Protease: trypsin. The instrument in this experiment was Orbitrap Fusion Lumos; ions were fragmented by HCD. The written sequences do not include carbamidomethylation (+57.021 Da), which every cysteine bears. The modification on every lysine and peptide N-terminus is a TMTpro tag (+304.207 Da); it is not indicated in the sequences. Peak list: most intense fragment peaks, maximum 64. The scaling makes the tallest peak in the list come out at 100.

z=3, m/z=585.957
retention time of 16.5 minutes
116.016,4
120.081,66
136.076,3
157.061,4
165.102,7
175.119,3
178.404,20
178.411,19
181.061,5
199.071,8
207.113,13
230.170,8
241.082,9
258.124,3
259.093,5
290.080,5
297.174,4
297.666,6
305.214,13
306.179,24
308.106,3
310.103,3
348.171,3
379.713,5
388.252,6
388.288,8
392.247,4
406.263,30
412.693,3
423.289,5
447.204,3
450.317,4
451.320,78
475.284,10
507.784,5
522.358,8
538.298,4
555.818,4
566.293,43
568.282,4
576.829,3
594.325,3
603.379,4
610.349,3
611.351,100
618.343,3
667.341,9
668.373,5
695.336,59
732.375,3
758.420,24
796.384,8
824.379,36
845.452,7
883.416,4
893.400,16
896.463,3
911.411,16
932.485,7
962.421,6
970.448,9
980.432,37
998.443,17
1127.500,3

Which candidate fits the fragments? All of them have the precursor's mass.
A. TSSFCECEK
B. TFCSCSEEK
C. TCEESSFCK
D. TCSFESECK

The answer is C, TCEESSFCK. Number of matched b and y ions: 2 for A, 2 for B, 13 for C and 5 for D.

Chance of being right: 99%
Fragment ions:
- y1 +K, 451.320
- y2 +C, 611.351
- y2++, 306.179
- y3 +F, 758.420
- y3++, 379.713
- y4 +S, 845.452
- y5 +S, 932.485
- b1 +T, 406.263
- b2 +C, 566.293
- b3 +E, 695.336
- b4 +E, 824.379
- b5 +S, 911.411
- b6 +S, 998.443
- y2-NH3, 594.325
- y2-NH3++, 297.666
- b5-H2O, 893.400
- b6-H2O, 980.432
- b7-H2O, 1127.500
- a2, 538.298
- a3, 667.341
- a4, 796.384
- a5, 883.416
- a6, 970.448
- int EE-H2O, 241.082
- int EE, 259.093
- int CE, 290.080
- int FC, 308.106
- imm(F), 120.081
- cleaved tag, 305.214